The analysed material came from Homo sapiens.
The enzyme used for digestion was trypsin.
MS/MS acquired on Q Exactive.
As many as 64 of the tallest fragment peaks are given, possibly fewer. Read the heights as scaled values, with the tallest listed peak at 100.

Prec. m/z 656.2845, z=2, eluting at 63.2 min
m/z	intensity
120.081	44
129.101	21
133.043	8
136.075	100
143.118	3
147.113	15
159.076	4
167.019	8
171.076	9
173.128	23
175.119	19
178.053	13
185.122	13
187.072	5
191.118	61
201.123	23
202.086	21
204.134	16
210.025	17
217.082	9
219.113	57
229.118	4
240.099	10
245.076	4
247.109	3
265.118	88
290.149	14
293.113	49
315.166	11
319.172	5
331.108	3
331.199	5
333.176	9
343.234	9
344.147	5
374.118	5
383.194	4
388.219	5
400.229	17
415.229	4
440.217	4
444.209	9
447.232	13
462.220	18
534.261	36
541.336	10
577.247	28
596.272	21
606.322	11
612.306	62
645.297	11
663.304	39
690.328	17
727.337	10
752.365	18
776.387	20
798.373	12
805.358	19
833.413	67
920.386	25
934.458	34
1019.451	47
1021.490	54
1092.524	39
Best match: YEVDDIDEEGK [firm]
Modified residues: none
Error: +2.3 ppm
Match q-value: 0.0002
Source protein: SAGA-associated factor 29 (SGF29, Q96ES7)
Protein positions: 190-200
Organism: Homo sapiens
Labelled peaks: 129.101: y1-H2O, 136.075: immonium Y, 147.113: y1, 204.134: y2, 265.118: a2, 293.113: b2, 315.166: y3-H2O, 333.176: y3, 344.147: EVD internal, 374.118: DEE internal, 444.209: y4-H2O, 462.220: y4, 577.247: y5, 690.328: y6, 805.358: y7, 920.386: y8, 1019.451: y9